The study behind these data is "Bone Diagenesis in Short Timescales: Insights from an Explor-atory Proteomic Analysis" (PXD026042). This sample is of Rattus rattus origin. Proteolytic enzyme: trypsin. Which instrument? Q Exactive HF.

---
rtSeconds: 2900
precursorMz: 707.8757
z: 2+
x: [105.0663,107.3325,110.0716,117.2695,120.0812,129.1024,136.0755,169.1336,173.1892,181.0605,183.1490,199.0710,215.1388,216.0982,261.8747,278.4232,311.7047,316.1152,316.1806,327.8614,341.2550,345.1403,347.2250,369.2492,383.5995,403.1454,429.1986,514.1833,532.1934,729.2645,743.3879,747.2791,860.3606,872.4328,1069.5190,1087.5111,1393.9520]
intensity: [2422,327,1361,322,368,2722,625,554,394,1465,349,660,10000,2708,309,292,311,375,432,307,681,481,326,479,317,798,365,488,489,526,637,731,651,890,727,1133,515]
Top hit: SQESDEAIKVIPV (0.99)
Mods: none
Chemical formula: C61H103N15O23
Matched intensity: 51%
Cleavages seen: 5 of 12
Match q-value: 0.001
Cleavage: one end was not made by the enzyme
Order not fixed by the main ion series: S1-Q2, S4-A7, K9-I11, P12-V13
Explained peaks:
y2	215.1388
b2	216.0982
int. SDEA	403.1454
b7	747.2791
b10-H2O	1069.5190
int. IKV	341.2550
b2-NH3	199.0710
b8	860.3606
b7-H2O	729.2645
b3	345.1403
int. DEA	316.1152
int. DEAI	429.1986